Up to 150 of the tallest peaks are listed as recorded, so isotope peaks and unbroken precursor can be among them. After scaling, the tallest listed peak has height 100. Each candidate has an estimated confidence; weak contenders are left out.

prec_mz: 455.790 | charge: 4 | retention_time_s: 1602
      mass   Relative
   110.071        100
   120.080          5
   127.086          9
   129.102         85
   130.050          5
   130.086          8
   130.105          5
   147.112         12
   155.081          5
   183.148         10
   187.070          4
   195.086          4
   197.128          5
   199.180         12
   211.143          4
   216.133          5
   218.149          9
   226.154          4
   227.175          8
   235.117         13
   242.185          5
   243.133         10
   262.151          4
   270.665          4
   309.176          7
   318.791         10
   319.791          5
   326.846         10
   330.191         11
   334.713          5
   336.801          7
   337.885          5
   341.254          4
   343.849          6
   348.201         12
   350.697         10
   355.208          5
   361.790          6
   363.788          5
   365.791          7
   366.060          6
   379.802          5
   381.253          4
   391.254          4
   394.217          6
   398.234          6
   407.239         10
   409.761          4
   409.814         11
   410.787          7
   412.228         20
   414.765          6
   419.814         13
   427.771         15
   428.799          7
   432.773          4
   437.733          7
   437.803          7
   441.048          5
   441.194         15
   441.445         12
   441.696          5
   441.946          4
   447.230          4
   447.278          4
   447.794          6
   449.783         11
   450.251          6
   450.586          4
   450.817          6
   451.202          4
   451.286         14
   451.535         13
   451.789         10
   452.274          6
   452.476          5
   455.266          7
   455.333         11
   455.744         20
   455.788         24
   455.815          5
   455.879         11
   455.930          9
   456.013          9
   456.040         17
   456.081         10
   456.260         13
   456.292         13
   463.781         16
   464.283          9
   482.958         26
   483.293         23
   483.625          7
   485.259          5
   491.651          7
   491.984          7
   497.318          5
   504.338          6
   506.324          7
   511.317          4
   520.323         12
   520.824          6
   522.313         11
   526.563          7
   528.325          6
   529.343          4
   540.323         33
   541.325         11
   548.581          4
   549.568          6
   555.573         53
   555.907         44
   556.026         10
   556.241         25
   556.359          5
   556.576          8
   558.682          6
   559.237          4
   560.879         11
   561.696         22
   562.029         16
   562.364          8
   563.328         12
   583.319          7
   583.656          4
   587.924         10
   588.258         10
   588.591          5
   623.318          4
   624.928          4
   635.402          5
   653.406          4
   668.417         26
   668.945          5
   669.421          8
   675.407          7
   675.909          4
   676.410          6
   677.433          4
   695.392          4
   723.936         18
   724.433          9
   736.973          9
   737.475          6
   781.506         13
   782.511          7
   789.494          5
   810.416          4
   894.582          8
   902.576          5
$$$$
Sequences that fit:
1. HPLHSKIIIIKKGHAK - 99%
PTMs: none | Chemical formula: C85H146N26O18 | Explained intensity: 48% | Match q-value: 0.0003 | Organism: Homo sapiens | Measured neutral mass: 1819.131 Da | Order not fixed by the main ion series: none
Interpreted peaks: y1 147.112 | y2 218.149 | y3 355.208 | y4 412.228 | y5 540.323 | y5^2+ 270.665 | y6 668.417 | y6^2+ 334.713 | y7 781.506 | y7^2+ 391.254 | y8 894.582 | y8^2+ 447.794 | y9^2+ 504.338 | y10^2+ 560.879 | y11^2+ 624.928 | y13^2+ 736.973 | y13^3+ 491.651 | y14^3+ 529.343 | y15^3+ 561.696 | b2 235.117 | b3 348.201 | b4 485.259 | b4^2+ 243.133 | b6^2+ 350.697 | b7^2+ 407.239 | b8^2+ 463.781 | b9^2+ 520.323 | b15^3+ 558.682 | y1-18 129.102 | y1-17 130.086 | y4-18 394.217 | y5-17^2+ 262.151 | b3-18 330.191 | b7-18^2+ 398.234 | b9-18^2+ 511.317 | precursor-18^4+ 451.286 | precursor-17^4+ 451.535 | precursor^4+ 455.788 | internal PL-28 183.148 | internal GH 195.086 | internal II-28 199.180 | internal PL 211.143 | internal SK 216.133 | internal II 227.175 | internal KI 242.185 | internal PLHSK 563.328 | internal PLHSKI 676.410 | imm H 110.071 | y1-18 13C 130.105 | precursor-17^4+ 13C 451.789 | b8^2+ 13C 464.283 | y13^3+ 13C 491.984 | b9^2+ 13C 520.824 | y5 13C 541.325 | y15^3+ 13C 562.029 | y15^3+ 13C2 562.364 | y6 13C 669.421 | y13^2+ 13C 737.475 | y7 13C 782.511

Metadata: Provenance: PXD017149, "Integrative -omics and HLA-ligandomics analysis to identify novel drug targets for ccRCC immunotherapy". The analysed material came from Homo sapiens. Experimental condition: material: tumor tissue; clinical group: clear cell renal cell carcinoma; extract: HLA class II peptides (Tü39 and L243 immunoprecipitation). The peptides were analyzed without enzymatic digestion. Acquisition details: instrument LTQ Orbitrap, fragmentation HCD.